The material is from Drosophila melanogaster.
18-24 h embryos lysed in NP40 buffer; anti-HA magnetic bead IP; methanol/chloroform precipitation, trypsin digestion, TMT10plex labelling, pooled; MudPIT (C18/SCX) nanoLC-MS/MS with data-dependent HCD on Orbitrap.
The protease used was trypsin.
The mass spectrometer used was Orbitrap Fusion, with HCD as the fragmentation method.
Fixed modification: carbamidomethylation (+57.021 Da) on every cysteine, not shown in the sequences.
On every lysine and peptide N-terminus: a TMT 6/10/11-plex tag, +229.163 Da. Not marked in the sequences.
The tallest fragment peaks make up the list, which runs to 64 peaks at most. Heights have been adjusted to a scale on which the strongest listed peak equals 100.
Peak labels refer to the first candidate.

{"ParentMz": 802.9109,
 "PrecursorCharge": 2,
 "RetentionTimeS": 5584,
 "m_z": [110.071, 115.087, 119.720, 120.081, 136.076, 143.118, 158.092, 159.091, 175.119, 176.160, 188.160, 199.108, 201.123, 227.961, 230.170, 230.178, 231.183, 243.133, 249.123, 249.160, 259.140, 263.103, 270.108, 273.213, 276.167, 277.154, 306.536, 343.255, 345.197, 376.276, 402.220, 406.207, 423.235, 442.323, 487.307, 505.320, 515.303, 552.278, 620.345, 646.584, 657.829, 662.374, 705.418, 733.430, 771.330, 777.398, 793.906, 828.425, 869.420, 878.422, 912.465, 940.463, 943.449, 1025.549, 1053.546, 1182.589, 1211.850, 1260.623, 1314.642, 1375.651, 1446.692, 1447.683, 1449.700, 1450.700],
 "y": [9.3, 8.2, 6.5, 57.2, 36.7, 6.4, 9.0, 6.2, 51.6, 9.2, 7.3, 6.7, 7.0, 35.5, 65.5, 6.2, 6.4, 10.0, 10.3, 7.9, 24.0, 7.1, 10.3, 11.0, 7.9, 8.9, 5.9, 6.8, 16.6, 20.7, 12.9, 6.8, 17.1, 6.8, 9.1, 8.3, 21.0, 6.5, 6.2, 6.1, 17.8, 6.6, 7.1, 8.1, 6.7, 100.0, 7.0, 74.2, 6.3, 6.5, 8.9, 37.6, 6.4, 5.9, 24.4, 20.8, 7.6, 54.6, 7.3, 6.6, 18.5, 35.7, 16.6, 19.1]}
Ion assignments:
y1 +R 175.119
y2 +T 276.167
y3 +F 423.235
y4 +E 552.278
y6 +YL 828.425
y7 +D 943.449
y10 +GLF 1260.623
b1 +N(deam) 345.197
b2 +G 402.220
b3 +L 515.303
b4 +F 662.374
b5 +D 777.398
b6 +Y 940.463
b7 +L 1053.546
b8 +E 1182.589
y1-NH3 158.092
y2-NH3 259.140
y3-NH3 406.207
a3 487.307
a6 912.465
a7 1025.549
precursor-H2O²⁺ 793.906
int. LE 243.133
int. FT 249.123
int. YL-CO 249.160
int. FD 263.103
int. YL 277.154
F immonium 120.081
Y immonium 136.076
tag ion 230.170
Proposed peptides:
#1 N(deam)GLFDYLEFTR [very high]
Explained intensity: 67%
Residues whose order the peaks leave open: none